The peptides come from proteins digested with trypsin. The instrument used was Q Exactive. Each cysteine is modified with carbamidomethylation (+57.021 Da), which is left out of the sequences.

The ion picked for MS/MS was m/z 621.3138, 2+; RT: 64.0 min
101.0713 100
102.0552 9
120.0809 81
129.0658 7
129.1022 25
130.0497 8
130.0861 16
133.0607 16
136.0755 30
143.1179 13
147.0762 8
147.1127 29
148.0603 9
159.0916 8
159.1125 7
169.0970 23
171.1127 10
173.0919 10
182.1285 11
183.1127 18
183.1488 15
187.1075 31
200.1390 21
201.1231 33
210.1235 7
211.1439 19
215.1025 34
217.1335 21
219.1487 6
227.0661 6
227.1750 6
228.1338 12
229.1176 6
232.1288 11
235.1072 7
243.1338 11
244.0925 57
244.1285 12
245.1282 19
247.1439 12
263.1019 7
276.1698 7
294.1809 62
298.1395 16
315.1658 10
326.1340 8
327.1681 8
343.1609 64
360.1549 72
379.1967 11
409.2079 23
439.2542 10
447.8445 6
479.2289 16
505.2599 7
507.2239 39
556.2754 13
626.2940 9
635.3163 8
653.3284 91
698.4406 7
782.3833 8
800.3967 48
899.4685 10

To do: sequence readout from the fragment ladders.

A neutral mass of 1240.613 Da follows from the precursor at m/z 621.3138 with charge 2+.

y series, reading in from the C-terminus, initial value water plus a proton (19.018):
y1 147.1127: +128.0949 = K
y2 294.1809: +147.0682 = F
y3 409.2079: +115.0270 = D
y4 556.2754: +147.0675 = F
y5 653.3284: +97.0530 = P
y6 800.3967: +147.0683 = F
y7 899.4685: +99.0718 = V
From the last y ion to the whole peptide (MH+): 342.15 = residues left unassigned

We read the b series from the N-terminus, starting from a proton (1.007):
b2 215.1025: +214.0952 = maybe D + V; order not shown
b3 343.1609: +128.0584 = Q

The steps fix <gap 214.0952>QVFPFDFK, where a mass stands for residues that they leave open.

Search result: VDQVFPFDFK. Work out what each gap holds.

VD weighs 214.095, for the gap of 214.0952.
Peptide mass: 1240.613 Da (calculated).

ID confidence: 0.99
Identified fragments: 147.11 -> y1 +K | 294.18 -> y2 +F | 409.21 -> y3 +D | 556.28 -> y4 +F | 653.33 -> y5 +P | 327.17 -> y5²⁺ | 800.40 -> y6 +F | 899.47 -> y7 +V | 215.10 -> b2 +VD | 343.16 -> b3 +Q | 129.10 -> y1-H2O | 130.09 -> y1-NH3 | 276.17 -> y2-H2O | 635.32 -> y5-H2O | 782.38 -> y6-H2O | 505.26 -> y8-H2O²⁺ | 326.13 -> b3-NH3 | 187.11 -> a2 | 315.17 -> a3 | 200.14 -> internal QV-CO | 217.13 -> internal FP-CO | 219.15 -> internal VF-CO | 228.13 -> internal QV | 235.11 -> internal FD-CO | 244.09 -> internal DQ | 245.13 -> internal FP | 247.14 -> internal VF | 263.10 -> internal FD | 360.15 -> internal PFD | 507.22 -> internal FPFD | 101.07 -> Q immonium | 120.08 -> F immonium